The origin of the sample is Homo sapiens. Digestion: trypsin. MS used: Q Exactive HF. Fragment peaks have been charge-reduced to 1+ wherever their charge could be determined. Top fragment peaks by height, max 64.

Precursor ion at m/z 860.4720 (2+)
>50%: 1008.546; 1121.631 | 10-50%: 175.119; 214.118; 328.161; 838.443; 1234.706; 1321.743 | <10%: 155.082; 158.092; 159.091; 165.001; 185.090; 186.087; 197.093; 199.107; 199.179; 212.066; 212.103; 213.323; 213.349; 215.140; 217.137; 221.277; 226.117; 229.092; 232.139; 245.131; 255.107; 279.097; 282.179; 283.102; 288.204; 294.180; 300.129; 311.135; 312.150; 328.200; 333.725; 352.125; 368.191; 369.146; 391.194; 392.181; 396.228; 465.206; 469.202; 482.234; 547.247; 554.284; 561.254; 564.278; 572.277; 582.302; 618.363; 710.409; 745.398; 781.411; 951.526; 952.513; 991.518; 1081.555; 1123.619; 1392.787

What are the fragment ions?
- 1008.546: y9
- 1121.631: y10
- 1321.743: y12
- 838.443: y7
- 175.119: y1
- 214.118: b2
- 1234.706: y11
- 328.161: b3
- 1392.787: y13
- 951.526: y8
- 300.129: int. NNA
- 745.398: y14-NH3^2
- 229.092: int. NN
- 186.087: int. NA
- 311.135: b3-NH3
- 158.092: y1-NH3
- 618.363: y5
- 991.518: y9-NH3
- 197.093: b2-NH3
- 391.194: int. GLGY
- 469.202: b5-NH3
- 288.204: y2
- 215.140: int. TL

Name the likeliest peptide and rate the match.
{"VNNASLIGLGYTQTLR": "99%"}

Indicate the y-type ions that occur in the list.
y1, y2, y5, y7, y8, y9, y10, y11, y12 and y13.

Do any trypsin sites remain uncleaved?
Zero.